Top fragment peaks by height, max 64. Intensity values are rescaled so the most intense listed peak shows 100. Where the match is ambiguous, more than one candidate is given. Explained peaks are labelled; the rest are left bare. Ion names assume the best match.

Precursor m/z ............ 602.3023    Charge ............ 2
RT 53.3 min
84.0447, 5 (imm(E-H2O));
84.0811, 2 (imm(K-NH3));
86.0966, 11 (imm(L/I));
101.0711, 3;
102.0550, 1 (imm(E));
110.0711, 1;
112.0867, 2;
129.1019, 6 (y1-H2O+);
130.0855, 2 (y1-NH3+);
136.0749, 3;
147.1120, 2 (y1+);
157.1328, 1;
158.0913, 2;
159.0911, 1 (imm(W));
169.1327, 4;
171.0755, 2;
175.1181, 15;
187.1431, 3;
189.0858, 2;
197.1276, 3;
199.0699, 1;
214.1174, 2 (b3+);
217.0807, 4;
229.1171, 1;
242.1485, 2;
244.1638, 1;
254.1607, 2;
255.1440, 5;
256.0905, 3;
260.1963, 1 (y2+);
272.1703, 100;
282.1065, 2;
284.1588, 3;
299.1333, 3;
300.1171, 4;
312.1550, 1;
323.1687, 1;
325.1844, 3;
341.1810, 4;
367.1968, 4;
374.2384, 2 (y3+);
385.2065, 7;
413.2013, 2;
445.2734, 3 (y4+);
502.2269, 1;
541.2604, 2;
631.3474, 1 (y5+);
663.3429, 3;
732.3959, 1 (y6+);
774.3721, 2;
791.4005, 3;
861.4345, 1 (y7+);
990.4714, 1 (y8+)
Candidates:
1) GGVEETWANLK (90%)
PTMs: none
Molecular formula: C53H82N14O18
Theoretical neutral mass: 1202.5932 Da
Precursor error: -2.6 ppm
Backbone bonds with an ion: 8 of 10
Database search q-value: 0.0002
Protein's organism: Nitrospira moscoviensis
Observed mass: 1202.590 Da

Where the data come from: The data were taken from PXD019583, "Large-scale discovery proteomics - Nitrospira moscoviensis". In terms of species, the sample is from Nitrospira moscoviensis. Protease used: trypsin. Instrument for these spectra: Q Exactive.